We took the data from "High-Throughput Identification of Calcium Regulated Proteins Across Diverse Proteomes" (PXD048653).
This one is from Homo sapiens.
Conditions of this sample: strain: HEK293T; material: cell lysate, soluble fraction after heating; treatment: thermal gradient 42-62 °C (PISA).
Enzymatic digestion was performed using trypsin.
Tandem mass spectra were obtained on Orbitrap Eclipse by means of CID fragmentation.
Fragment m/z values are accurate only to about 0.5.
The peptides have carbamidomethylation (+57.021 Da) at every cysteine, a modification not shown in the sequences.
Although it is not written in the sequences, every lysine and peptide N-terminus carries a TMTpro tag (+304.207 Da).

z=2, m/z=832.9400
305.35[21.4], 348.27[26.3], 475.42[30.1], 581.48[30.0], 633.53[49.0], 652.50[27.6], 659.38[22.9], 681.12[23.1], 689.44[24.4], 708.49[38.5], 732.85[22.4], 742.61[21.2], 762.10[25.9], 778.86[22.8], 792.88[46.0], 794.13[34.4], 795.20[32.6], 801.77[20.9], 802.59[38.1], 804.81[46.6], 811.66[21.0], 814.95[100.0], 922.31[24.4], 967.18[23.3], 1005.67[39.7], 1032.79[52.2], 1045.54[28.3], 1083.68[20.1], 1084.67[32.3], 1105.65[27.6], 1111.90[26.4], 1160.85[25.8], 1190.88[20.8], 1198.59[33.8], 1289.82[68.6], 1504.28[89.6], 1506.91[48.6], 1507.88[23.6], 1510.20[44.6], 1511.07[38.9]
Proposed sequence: AVGQGCVEIGSQR (prob. 90%)
Mods: only the fixed ones | Molecular formula: C62[13C]7H118N20[15N]2O23S | Theoretical neutral mass: 1663.8636 Da | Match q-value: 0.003 | Source protein: Retinoblastoma-associated protein (RB1, P06400) | Protein's organism: Homo sapiens | Precursor neutral mass: 1663.865 Da | Residues whose order the peaks leave open: G3-Q4, G5-V7, I9-R13
Peak assignments: 689.44 is y6, 1005.67 is y9 +GCV, 1289.82 is y12 +VGQ, 475.42 is b2 +AV, 1105.65 is b8, 348.27 is a1, 1190.88 is y11 or a9